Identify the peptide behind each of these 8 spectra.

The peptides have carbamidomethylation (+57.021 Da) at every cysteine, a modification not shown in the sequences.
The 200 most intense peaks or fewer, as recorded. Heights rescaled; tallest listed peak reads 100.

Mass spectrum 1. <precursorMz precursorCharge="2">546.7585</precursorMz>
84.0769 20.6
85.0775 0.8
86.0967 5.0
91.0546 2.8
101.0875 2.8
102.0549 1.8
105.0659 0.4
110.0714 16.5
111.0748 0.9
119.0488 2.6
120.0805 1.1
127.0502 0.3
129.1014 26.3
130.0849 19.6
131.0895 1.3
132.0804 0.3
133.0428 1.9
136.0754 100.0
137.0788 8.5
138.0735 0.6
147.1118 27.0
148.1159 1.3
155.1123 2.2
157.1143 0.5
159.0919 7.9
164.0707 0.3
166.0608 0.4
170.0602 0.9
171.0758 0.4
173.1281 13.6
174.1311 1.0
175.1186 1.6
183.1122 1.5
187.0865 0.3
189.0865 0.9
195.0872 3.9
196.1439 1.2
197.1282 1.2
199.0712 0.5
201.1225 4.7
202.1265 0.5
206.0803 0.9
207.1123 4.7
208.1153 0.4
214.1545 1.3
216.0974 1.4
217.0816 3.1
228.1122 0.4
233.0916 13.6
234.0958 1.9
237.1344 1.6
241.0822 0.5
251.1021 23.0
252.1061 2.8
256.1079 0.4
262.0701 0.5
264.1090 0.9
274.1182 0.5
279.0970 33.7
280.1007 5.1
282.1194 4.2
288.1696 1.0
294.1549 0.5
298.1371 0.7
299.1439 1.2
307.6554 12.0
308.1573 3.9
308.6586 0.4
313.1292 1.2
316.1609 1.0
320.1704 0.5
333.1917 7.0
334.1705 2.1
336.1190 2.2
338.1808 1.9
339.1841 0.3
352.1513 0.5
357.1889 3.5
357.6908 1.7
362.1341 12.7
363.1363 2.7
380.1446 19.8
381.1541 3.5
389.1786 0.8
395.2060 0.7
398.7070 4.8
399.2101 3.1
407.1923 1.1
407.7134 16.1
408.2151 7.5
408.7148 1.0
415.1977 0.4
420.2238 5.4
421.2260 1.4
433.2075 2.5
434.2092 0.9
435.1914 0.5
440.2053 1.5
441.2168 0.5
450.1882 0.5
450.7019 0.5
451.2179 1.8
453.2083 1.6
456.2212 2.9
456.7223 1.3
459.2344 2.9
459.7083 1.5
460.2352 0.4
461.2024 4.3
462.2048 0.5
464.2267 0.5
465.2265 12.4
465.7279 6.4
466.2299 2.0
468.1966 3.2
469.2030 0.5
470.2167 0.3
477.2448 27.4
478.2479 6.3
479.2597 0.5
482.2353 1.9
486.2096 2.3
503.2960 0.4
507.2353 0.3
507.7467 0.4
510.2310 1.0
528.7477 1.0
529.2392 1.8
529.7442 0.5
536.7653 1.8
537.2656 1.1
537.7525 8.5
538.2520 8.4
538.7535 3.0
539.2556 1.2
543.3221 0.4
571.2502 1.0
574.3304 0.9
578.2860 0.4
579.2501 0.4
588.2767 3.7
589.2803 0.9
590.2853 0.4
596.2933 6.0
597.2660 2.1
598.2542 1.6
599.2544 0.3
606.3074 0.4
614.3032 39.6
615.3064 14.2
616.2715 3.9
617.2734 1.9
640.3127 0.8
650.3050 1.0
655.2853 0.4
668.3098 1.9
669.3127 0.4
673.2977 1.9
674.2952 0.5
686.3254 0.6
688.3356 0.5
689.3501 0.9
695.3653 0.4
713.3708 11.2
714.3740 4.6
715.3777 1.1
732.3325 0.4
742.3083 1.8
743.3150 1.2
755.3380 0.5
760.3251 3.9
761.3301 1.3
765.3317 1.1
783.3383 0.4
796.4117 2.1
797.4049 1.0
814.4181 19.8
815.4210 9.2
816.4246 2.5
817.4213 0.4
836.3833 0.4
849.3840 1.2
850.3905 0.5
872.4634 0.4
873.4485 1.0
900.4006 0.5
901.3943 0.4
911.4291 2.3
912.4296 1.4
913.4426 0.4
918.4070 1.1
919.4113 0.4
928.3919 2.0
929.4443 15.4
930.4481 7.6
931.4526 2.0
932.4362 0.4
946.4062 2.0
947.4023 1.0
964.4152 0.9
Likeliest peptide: YDTVHGSWK (very high, 99%)
What each peak is:
136.0754: Y immonium
614.3032: y5
279.0970: b2
477.2448: y4
147.1118: y1
129.1014: y1-H2O
251.1021: a2
814.4181: y7
380.1446: b3
130.0849: y1-NH3
110.0714: H immonium
407.7134: y7^2+
929.4443: y8
615.3064: y5 isotope
173.1281: internal TV-CO
362.1341: b3-H2O
465.2265: y8^2+
307.6554: y5^2+
713.3708: y6
815.4210: y7 isotope
537.7525: precursor-H2O^2+
137.0788: Y immonium isotope
538.2520: precursor-H2O^2+ isotope
159.0919: W immonium
930.4481: y8 isotope
408.2151: y7^2+ isotope
333.1917: y2
465.7279: y8^2+ isotope
478.2479: y4 isotope
596.2933: y5-H2O
420.2238: y3
280.1007: b2 isotope
398.7070: y7-H2O^2+
201.1225: internal TV
714.3740: y6 isotope
461.2024: b4-H2O
282.1194: internal HGS
195.0872: internal HG
308.1573: y5^2+ isotope
760.3251: b7
616.2715: b5
588.2767: a5
357.1889: y6^2+
468.1966: internal HGSW
217.0816: internal DT
399.2101: y7-H2O^2+ isotope
538.7535: precursor-H2O^2+ 2nd isotope
456.2212: y8-H2O^2+
459.2344: y4-H2O
252.1061: a2 isotope
363.1363: b3-H2O isotope
816.4246: y7 2nd isotope
911.4291: y8-H2O
796.4117: y7-H2O
946.4062: b8
931.4526: y8 2nd isotope
466.2299: y8^2+ 2nd isotope
928.3919: b8-H2O
617.2734: b5 isotope
673.2977: b6
338.1808: internal TVH
742.3083: b7-H2O
357.6908: y6^2+ isotope
237.1344: internal VH
453.2083: internal DTVH
183.1122: internal TV-H2O
421.2260: y3 isotope
912.4296: y8-H2O isotope
148.1159: y1 isotope
456.7223: y8-H2O^2+ isotope
761.3301: b7 isotope
131.0895: y1-NH3 isotope
539.2556: precursor-H2O^2+ 3rd isotope
743.3150: b7-H2O isotope
299.1439: y5-NH3^2+
715.3777: y6 2nd isotope
918.4070: a8
947.4023: b8 isotope
174.1311: internal TV-CO isotope
408.7148: y7^2+ 2nd isotope
189.0865: internal DT-CO
111.0748: H immonium isotope
264.1090: internal HGS-H2O
589.2803: a5 isotope
395.2060: internal TVHG
352.1513: a3
199.0712: internal DT-H2O
294.1549: internal VHG
462.2048: b4-H2O isotope
274.1182: internal SW
320.1704: internal TVH-H2O
469.2030: internal HGSW isotope
674.2952: b6 isotope
202.1265: internal TV isotope
256.1079: internal SW-H2O
817.4213: y7 3rd isotope
695.3653: y6-H2O
655.2853: b6-H2O
460.2352: y4-H2O isotope
590.2853: a5 2nd isotope
308.6586: y5^2+ 2nd isotope
732.3325: a7
919.4113: a8 isotope
339.1841: internal TVH isotope

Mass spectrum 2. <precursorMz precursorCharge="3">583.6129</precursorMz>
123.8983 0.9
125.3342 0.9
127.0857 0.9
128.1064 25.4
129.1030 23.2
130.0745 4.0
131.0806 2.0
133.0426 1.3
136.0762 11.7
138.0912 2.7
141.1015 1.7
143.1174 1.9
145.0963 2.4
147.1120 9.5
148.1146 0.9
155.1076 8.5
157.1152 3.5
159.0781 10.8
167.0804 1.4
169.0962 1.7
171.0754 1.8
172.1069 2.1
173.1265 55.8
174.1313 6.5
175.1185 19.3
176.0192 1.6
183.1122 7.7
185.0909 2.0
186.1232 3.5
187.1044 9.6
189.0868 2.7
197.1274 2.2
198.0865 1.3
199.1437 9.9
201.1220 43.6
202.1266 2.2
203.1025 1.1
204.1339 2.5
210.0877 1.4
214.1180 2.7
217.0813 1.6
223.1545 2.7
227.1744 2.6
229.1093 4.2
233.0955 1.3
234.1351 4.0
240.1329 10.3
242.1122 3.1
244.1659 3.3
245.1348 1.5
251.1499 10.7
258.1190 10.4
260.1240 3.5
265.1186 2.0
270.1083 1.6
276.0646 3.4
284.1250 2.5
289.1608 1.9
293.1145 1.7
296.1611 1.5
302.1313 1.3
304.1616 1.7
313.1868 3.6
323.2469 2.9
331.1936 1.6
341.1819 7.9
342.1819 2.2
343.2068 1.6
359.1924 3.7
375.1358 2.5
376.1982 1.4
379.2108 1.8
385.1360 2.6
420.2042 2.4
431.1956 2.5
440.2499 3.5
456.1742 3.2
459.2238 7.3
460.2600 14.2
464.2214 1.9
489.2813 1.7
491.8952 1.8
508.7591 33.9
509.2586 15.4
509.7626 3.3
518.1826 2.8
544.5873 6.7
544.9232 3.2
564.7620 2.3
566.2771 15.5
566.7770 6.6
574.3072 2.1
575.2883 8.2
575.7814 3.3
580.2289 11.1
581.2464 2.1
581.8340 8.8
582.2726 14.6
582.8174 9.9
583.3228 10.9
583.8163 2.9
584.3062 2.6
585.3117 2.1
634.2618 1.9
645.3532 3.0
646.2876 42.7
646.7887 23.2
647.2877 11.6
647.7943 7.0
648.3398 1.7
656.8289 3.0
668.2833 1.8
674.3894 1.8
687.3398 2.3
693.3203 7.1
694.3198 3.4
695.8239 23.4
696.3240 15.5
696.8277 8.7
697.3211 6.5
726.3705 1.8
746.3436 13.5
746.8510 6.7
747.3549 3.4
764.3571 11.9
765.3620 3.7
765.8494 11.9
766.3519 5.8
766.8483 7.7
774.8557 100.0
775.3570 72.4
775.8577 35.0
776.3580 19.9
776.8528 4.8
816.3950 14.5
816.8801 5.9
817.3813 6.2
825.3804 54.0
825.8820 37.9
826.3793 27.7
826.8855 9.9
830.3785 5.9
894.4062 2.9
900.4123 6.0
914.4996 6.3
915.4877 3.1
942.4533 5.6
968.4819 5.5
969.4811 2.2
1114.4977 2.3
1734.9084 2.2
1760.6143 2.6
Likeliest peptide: VTGTVCDVSSPADRER (very high, 99%)
What each peak is:
774.8557: y14^2+
775.3570: y14^2+ isotope
173.1265: a2
825.3804: y15^2+
201.1220: b2
646.2876: y11^2+
825.8820: y15^2+ isotope
775.8577: y14^2+ 2nd isotope
508.7591: y9^2+
826.3793: y15^2+ 2nd isotope
695.8239: y12^2+
646.7887: y11^2+ isotope
776.3580: y14^2+ 3rd isotope
175.1185: y1
566.2771: y10^2+
696.3240: y12^2+ isotope
509.2586: y9^2+ isotope
460.2600: y3
746.3436: y13^2+
765.8494: y14-H2O^2+
647.2877: y11^2+ 2nd isotope
159.0781: internal TG
240.1329: b3-H2O
826.8855: y15^2+ 3rd isotope
696.8277: y12^2+ 2nd isotope
575.2883: y4
341.1819: b4-H2O
766.8483: y14-H2O^2+ 2nd isotope
183.1122: b2-H2O
459.2238: y8^2+
647.7943: y11^2+ 3rd isotope
746.8510: y13^2+ isotope
566.7770: y10^2+ isotope
174.1313: a2 isotope
900.4123: y8-NH3
766.3519: y14-H2O^2+ isotope
359.1924: b4
260.1240: internal TGT
440.2499: b5-H2O
276.0646: internal CD
747.3549: y13^2+ 2nd isotope
509.7626: y9^2+ 2nd isotope
242.1122: internal TGT-H2O
375.1358: internal VCD
284.1250: internal PAD
342.1819: b4-H2O isotope
202.1266: b2 isotope
131.0806: internal TG-CO
185.0909: internal SP
304.1616: y2
169.0962: internal PA
141.1015: internal PA-CO
167.0804: internal SP-H2O
133.0426: C(cam) immonium

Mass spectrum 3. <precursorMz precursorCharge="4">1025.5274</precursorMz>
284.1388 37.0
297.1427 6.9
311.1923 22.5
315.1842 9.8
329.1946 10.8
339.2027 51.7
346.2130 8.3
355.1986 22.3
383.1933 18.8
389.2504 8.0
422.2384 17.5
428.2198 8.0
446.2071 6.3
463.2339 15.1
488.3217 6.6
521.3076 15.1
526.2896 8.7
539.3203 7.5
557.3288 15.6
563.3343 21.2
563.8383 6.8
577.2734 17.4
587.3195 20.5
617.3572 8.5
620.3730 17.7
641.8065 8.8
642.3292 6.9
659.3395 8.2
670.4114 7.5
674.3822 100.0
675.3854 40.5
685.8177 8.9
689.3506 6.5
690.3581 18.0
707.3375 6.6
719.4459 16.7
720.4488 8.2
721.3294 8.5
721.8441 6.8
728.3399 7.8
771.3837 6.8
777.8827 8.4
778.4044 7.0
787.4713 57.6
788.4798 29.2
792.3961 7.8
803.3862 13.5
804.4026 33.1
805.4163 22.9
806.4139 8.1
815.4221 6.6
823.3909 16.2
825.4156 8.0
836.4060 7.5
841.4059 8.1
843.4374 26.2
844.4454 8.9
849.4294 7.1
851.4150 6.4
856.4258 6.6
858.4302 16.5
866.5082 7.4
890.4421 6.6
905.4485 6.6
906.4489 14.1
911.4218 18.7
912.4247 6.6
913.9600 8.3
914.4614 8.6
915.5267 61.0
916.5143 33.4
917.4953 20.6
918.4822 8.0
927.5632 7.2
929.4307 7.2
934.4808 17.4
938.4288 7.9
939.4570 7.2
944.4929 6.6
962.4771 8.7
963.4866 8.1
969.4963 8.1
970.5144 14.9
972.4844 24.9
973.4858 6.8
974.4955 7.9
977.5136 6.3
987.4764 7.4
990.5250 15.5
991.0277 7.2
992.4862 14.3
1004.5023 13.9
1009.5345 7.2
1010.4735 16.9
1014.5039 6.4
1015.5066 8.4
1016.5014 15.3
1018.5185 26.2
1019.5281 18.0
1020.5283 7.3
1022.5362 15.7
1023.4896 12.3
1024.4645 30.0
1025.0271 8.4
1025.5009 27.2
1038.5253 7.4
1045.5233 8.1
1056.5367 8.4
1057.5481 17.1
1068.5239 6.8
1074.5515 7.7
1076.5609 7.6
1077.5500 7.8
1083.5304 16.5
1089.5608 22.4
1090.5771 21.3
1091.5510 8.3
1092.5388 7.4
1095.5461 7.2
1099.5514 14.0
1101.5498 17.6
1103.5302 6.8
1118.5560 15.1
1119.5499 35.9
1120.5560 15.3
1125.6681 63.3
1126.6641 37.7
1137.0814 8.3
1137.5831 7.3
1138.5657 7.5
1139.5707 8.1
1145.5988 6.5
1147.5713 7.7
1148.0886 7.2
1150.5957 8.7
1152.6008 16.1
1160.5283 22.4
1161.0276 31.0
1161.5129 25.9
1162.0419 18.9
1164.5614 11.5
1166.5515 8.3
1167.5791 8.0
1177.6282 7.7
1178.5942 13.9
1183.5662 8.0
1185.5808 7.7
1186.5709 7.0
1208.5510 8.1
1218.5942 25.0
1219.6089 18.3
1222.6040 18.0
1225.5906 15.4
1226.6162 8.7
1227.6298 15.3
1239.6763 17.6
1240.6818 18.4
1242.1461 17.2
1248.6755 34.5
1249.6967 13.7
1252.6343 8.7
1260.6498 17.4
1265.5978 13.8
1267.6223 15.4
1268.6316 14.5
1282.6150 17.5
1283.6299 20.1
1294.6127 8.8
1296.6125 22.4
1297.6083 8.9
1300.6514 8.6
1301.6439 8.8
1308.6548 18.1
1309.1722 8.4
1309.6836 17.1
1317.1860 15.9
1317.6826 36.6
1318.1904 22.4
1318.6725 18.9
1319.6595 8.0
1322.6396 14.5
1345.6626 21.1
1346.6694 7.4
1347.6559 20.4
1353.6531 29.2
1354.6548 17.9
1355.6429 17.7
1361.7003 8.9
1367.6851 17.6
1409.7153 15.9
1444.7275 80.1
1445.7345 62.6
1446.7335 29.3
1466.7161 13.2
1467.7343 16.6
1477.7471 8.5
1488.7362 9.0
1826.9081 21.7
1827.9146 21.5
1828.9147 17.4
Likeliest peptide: MIGSGLQGVEFYAINTDSQALLHSQAQNPLQIGEVLTR (high, 90%)
What each peak is:
674.3822: y6
1125.6681: y10
915.5267: y8
787.4713: y7
339.2027: internal PLQ
675.3854: y6 isotope
1126.6641: y10 isotope
284.1388: b3-H2O
1317.6826: y24^2+ isotope
1119.5499: b11
1353.6531: b13
788.4798: y7 isotope
843.4374: b9
972.4844: b10
1318.1904: y24^2+ 2nd isotope
563.3343: y10^2+
1354.6548: b13 isotope
1101.5498: b11-H2O
1282.6150: b12
1317.1860: y24^2+
1120.5560: b11 isotope
1322.6396: b25-NH3^2+
1265.5978: b12-NH3
844.4454: b9 isotope
617.3572: y5
1091.5510: a11
389.2504: y3
974.4955: b10 2nd isotope
563.8383: y10^2+ isotope
973.4858: b10 isotope
488.3217: y4
944.4929: a10
446.2071: b5

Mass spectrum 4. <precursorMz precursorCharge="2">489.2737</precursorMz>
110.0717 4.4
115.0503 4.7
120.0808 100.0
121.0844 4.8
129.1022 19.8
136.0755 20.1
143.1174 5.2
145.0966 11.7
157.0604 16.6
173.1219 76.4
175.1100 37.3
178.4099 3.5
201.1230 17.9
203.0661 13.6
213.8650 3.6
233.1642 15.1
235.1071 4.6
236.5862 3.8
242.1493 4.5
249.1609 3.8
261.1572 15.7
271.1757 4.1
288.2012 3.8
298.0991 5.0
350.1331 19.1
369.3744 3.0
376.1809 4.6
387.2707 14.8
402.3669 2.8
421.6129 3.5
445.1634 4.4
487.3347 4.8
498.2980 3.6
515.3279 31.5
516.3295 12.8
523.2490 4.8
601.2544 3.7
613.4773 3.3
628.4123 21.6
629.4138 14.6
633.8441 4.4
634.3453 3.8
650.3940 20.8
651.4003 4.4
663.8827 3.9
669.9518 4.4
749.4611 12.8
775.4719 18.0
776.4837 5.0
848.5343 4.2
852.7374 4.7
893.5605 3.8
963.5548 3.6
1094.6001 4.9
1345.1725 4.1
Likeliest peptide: SDFLQVLR (very high, 99%)
What each peak is:
120.0808: F immonium
515.3279: y4
628.4123: y5
350.1331: b3
775.4719: y6
387.2707: y3
629.4138: y5 isotope
203.0661: b2
516.3295: y4 isotope
121.0844: F immonium isotope
271.1757: y2-NH3
288.2012: y2
498.2980: y4-NH3

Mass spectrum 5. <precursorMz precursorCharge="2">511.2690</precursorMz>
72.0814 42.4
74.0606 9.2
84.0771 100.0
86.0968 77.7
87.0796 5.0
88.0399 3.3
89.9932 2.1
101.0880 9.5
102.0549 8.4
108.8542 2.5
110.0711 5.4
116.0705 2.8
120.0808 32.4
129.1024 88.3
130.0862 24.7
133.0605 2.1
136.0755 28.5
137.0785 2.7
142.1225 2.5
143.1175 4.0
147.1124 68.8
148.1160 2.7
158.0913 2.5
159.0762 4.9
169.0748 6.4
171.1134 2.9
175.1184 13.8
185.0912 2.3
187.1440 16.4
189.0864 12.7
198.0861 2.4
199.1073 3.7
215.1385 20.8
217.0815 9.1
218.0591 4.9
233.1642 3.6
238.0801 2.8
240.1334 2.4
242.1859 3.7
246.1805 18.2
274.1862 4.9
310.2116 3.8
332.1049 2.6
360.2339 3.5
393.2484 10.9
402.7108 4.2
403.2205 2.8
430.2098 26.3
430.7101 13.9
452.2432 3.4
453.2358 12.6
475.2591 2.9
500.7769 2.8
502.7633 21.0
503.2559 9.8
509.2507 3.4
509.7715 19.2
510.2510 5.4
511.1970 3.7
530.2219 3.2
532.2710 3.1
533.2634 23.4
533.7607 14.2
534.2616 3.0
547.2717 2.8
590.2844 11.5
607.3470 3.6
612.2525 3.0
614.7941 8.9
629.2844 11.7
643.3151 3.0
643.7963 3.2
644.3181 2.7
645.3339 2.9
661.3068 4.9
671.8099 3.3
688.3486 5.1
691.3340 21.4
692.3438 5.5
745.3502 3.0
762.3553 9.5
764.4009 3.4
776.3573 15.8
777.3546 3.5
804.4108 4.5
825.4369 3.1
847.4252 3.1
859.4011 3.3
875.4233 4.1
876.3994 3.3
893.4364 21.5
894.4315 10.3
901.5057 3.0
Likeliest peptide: KGNDDVFVK (very high, 99%)
What each peak is:
129.1024: y1-H2O
147.1124: y1
72.0814: V immonium
120.0808: F immonium
130.0862: y1-NH3
893.4364: y8
502.7633: precursor-NH3^2+
246.1805: y2
776.3573: b7
629.2844: b6
393.2484: y3
875.4233: b8
607.3470: y5
777.3546: b7 isotope
876.3994: y8-NH3
88.0399: D immonium
530.2219: b5
847.4252: a8
612.2525: b6-NH3
148.1160: y1 isotope

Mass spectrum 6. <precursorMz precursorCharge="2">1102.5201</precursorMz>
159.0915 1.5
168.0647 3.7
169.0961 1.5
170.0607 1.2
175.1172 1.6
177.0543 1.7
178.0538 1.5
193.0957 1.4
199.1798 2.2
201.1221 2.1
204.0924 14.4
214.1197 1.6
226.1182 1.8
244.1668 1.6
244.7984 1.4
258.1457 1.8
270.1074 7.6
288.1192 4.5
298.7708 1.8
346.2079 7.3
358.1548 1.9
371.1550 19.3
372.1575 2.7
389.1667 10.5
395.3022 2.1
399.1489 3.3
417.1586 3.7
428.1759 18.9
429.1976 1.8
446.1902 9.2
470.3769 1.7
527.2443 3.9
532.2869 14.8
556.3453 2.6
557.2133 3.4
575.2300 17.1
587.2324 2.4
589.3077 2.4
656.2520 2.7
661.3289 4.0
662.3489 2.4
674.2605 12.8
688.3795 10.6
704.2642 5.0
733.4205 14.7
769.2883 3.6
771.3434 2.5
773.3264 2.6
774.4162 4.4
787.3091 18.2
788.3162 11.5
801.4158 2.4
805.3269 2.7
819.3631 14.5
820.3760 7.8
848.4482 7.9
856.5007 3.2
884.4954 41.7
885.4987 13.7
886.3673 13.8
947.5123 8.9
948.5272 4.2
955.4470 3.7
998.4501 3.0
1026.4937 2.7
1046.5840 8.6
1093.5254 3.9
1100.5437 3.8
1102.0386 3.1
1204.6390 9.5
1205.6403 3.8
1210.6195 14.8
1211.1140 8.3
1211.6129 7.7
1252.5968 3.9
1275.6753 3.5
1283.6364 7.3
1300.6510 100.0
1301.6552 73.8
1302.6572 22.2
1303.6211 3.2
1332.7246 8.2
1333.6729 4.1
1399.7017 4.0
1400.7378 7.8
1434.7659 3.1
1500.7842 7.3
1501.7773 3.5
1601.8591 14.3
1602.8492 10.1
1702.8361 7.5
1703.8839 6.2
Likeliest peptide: [Acetyl]-ASSTGEETVPSENVLEWAQK (very high, 99%)
What each peak is:
1300.6510: y11
1301.6552: y11 isotope
1302.6572: y11 2nd isotope
371.1550: b4-H2O
428.1759: b5-H2O
787.3091: b8-H2O
575.2300: b6
532.2869: y4
886.3673: b9-H2O
788.3162: b8-H2O isotope
389.1667: b4
446.1902: b5
270.1074: b3-H2O
346.2079: y3
1283.6364: y11-NH3
1500.7842: y13
704.2642: b7
288.1192: b3
774.4162: y6
661.3289: y5
527.2443: internal PSENV
1093.5254: precursor-H2O^2+
417.1586: internal TGEE
1501.7773: y13 isotope
557.2133: b6-H2O
372.1575: b4-H2O isotope
805.3269: b8
201.1221: internal TV
258.1457: y2-NH3
214.1197: internal NV
159.0915: W immonium

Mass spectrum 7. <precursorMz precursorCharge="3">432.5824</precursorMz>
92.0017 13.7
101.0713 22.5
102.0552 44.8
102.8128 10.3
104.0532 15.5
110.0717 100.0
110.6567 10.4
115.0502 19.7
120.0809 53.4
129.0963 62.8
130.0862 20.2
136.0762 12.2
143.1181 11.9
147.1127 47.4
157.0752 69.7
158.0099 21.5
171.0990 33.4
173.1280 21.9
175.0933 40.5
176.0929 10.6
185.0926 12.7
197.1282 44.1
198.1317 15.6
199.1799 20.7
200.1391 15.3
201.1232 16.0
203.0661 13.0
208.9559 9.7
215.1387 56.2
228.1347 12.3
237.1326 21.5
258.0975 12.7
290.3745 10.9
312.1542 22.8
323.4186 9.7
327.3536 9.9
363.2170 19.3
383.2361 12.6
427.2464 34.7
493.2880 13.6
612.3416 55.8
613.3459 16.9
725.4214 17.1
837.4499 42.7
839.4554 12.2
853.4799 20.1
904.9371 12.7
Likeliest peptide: ESLLGALTQHVK (high, 90%)
What each peak is:
110.0717: H immonium
612.3416: y5
147.1127: y1
102.0552: a1
427.2464: y8^2+
312.1542: b3-H2O
101.0713: Q immonium
130.0862: y1-NH3
853.4799: y8
363.2170: y6^2+
725.4214: y6
613.3459: y5 isotope
493.2880: y4-H2O
383.2361: y3

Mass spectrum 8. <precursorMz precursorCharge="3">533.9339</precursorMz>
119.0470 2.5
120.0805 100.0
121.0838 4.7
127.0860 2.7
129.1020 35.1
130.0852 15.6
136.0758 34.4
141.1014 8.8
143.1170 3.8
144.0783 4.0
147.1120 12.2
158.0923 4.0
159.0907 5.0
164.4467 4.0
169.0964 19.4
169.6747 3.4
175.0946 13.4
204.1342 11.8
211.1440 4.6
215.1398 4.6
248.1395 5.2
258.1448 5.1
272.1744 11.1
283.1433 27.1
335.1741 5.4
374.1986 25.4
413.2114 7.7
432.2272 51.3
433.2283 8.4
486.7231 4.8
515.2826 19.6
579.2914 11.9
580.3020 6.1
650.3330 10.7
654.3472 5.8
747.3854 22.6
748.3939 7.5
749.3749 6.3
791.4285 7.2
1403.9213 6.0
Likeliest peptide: FYEKDGLPAFPMGK (very high, 99%)
What each peak is:
120.0805: F immonium
432.2272: y4
129.1020: y1-H2O
136.0758: Y immonium
283.1433: a2
374.1986: y7^2+
747.3854: y7
169.0964: internal PA
130.0852: y1-NH3
147.1120: y1
579.2914: y5
204.1342: y2
650.3330: y6
141.1014: internal PA-CO
433.2283: y4 isotope
748.3939: y7 isotope
335.1741: y3
258.1448: internal EK
121.0838: F immonium isotope
211.1440: internal LP

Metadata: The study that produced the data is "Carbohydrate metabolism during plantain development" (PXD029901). Derived from Musa AAB Group. The sample: material: fruit pulp; extract: phenol extraction, ammonium acetate precipitation, tryptic digest. Proteins were proteolysed with trypsin. What were the spectra measured on? Q Exactive.